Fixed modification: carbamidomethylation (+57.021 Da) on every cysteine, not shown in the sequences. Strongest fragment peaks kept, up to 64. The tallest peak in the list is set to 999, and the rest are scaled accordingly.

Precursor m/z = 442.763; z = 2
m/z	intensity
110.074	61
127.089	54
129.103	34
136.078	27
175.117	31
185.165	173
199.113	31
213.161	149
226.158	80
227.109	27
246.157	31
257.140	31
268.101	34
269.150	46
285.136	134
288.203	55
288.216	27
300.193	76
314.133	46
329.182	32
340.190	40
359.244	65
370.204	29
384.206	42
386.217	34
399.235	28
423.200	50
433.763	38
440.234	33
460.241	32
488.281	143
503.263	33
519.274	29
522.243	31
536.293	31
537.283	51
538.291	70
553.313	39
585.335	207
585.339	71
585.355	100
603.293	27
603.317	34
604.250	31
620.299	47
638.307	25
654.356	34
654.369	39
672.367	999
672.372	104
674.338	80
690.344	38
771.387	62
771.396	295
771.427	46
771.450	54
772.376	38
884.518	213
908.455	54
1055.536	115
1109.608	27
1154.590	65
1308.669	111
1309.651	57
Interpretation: LVSPELAR (prob. 99%)
Modified residues: none
Formula: C39H69N11O12
Monoisotopic mass: 883.5127 Da
Explained intensity: 46%
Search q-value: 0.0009
Observed mass: 883.511 Da
Order taken from the database: none
Assignments: y1 (175.117), a2 (185.165), b2 (213.161), y2 (246.157), b3 (300.193), internal-SPE (314.133), y3 (359.244), y7++ (386.217), p-H2O++ (433.763), y4 (488.281), y5 (585.335), y6-H2O (654.356), y6 (672.367), y7 (771.427), p (884.518)

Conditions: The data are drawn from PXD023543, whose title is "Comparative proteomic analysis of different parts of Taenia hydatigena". Species sampled: Taenia hydatigena. The protein sample was treated with trypsin for digestion. MS/MS acquired on TripleTOF 5600.